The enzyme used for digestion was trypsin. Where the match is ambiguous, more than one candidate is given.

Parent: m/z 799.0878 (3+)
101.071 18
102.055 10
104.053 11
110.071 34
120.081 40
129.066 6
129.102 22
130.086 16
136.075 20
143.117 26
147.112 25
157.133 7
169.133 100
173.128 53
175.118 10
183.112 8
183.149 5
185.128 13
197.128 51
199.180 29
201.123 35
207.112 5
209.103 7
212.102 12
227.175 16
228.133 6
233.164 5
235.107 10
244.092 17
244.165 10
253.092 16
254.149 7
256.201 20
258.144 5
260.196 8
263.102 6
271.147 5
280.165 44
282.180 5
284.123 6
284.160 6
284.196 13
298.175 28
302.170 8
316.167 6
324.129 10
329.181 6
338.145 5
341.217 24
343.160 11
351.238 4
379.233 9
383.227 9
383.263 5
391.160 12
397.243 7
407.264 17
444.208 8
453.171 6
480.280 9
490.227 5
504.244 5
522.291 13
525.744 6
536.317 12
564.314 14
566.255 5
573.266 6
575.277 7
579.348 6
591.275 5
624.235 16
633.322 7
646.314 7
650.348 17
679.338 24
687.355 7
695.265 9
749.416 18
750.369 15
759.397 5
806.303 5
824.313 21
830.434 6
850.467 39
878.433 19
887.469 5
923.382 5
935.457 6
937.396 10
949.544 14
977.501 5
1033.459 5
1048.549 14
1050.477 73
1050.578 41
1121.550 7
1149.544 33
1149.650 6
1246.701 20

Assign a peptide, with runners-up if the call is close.
ILEAHDAQGDVPVTVTVQDFLK (confidence 0.99)

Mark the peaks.
y1: 147.112
y2: 260.196
y3: 407.264
y4: 522.291
y5: 650.348
y6: 749.416
y7: 850.467
y9: 1050.578
y10: 1149.650
y11: 1246.701
b2: 227.175
b5: 564.314
b6: 679.338
b7: 750.369
b8: 878.433
b9: 935.457
b10: 1050.477
b10^2: 525.744
b11: 1149.544
b11^2: 575.277
y1-H2O: 129.102
y1-NH3: 130.086
y5-NH3: 633.322
b10-NH3: 1033.459
a2: 199.180
a5: 536.317
a11: 1121.550
PVT-H2O internal: 280.165
TVT-H2O internal: 284.160
PVT internal: 298.175
TVT internal: 302.170
AHD internal: 324.129
TVQ internal: 329.181
EAH internal: 338.145
VQD internal: 343.160
QDF internal: 391.160
VPVT internal: 397.243
TVQD internal: 444.208
EAHD internal: 453.171
VQDF internal: 490.227
QDFL internal: 504.244
immonium Q: 101.071
immonium E: 102.055
immonium H: 110.071
immonium F: 120.081

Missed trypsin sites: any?
The peptide contains none.

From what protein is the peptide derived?
Complement C3 (C3, P01026), residues 45 to 66.

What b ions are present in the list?
b2, b5, b6, b7, b8, b9, b10 and b11.